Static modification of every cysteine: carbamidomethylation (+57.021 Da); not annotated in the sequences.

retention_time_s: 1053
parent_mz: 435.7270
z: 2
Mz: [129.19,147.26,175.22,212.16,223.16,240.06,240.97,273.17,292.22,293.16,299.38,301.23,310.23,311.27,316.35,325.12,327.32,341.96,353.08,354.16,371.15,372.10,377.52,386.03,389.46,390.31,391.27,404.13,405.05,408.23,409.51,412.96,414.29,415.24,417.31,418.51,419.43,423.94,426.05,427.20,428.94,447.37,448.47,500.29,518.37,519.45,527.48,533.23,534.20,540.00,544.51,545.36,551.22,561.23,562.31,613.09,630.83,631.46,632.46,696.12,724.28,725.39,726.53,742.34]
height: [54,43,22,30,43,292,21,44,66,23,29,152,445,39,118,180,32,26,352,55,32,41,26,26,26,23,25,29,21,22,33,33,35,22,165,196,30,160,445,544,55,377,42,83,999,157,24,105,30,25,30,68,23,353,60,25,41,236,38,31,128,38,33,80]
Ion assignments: a2 = 212.16 | b2-NH3 = 223.16 | b2 = 240.06 | y2 = 310.23 | y5^2 = 316.35 | a3 = 325.12 | b3 = 353.08 | b3 isotope = 354.16 | b4 = 423.94 | y3 = 447.37 | y3 isotope = 448.47 | y4 = 518.37 | y4 isotope = 519.45 | a5 = 533.23 | b5 = 561.23 | b5 isotope = 562.31 | y5 = 631.46 | y5 isotope = 632.46 | b6 = 724.28 | b6 isotope = 725.39 | y6-NH3 = 742.34
Shortlist: {"(pyro)-QQIAHYK": "99%"}
Elemental formula: C40H59N11O11; Precursor error: -0.1 ppm; Share of listed intensity explained: 61%; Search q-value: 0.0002; Neutral mass: 869.439 Da; Residues the ladder does not order: Q1-Q2

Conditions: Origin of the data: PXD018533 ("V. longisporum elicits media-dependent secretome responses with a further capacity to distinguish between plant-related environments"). Origin (species): Verticillium longisporum. Sample details: strain: Vl43; material: culture supernatant (exoproteome); medium: simulated xylem medium; time: 4 days in test medium after 4 days pre-culture. The protease here was trypsin. Instrument used: LTQ Orbitrap Velos. Fragmentation used: CID. The fragment scans are low resolution (about ±0.5 m/z).